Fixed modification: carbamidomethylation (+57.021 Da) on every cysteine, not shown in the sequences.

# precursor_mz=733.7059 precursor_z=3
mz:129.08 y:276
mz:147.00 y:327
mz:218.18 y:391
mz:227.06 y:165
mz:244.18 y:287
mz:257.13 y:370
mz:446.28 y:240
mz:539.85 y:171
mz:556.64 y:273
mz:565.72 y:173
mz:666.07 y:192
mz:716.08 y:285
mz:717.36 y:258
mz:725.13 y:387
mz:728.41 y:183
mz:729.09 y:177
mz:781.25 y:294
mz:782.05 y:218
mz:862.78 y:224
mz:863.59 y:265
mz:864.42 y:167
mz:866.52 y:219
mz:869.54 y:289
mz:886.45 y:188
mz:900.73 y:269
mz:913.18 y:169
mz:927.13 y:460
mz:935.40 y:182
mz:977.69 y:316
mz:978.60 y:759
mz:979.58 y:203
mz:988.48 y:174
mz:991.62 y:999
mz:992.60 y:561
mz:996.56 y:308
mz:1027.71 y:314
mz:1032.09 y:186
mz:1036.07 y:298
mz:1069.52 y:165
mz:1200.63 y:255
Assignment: SRPQGLTEAEQRELEQEAK
Confidence: high
Not ruled out: -
Modified residues: none
Molecular formula: C90H151N29O35
Bond coverage: 9 of 18
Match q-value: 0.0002
From protein: Nuclear factor NF-kappa-B p100 subunit (NFKB2, Q00653)
Organism: Homo sapiens
Measured neutral mass: 2198.096 Da
Assignments: 129.08 (y(1)-H2O), 147.00 (y(1)), 218.18 (y(2)), 227.06 (b(2)-NH3), 244.18 (b(2)), 565.72 (y(9)++), 666.07 (y(11)++), 717.36 (y(6)), 781.25 (y(13)++), 862.78 (b(15)++), 869.54 (b(8)), 927.13 (b(16)++), 978.60 (y(17)++), 991.62 (b(17)++), 1069.52 (b(10))

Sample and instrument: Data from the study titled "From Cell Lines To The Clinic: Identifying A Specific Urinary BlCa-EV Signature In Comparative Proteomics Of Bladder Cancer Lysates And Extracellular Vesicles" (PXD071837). The biological source of the sample is Homo sapiens. Protease: trypsin. Instrument = Orbitrap Eclipse; fragmentation = HCD. The fragment scans are low resolution (about ±0.5 m/z).